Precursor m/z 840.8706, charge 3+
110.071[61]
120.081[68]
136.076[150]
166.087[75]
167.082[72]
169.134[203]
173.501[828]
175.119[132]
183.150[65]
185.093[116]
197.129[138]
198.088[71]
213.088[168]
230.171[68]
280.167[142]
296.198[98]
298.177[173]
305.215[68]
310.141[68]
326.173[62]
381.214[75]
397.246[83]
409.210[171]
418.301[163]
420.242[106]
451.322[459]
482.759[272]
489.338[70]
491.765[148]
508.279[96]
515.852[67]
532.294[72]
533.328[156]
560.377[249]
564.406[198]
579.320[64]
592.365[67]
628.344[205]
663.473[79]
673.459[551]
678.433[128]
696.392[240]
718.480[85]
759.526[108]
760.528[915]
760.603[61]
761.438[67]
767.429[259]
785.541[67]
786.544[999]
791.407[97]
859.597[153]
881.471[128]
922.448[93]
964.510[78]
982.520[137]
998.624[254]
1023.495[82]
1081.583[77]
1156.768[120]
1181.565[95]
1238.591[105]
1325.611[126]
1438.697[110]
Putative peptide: (+304.21)-LAAIIPDPVVAPSIVPVLK(+304.21) (firm, 99%)
Modified residues: a TMTpro tag on the N-terminus and a TMTpro tag on K19; Monoisotopic mass: 2519.5952 Da; Share of listed intensity explained: 49%; Neutral mass: 2519.590 Da
Marked peaks: 451.322 [y1], 564.406 [y2], 663.473 [y3], 760.528 [y4], 859.597 [y5], 1156.768 [y8], 418.301 [b1], 489.338 [b2], 560.377 [b3], 673.459 [b4], 786.544 [b5], 998.624 [b7], 280.167 [internal PSI-18], 296.198 [internal PVV], 298.177 [internal PSI], 310.141 [internal PDP], 326.173 [internal IPD], 397.246 [internal PSIV], 409.210 [internal PDPV], 508.279 [internal PDPVV], 579.320 [internal PDPVVA], 305.215 [cleaved tag]

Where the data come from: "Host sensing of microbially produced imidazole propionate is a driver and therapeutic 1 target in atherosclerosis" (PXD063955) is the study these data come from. This sample is of Mus musculus origin. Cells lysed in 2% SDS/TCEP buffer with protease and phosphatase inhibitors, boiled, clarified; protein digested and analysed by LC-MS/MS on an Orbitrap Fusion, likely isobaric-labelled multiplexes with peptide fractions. The digesting enzyme was trypsin. Run on Orbitrap Fusion, fragmented with HCD.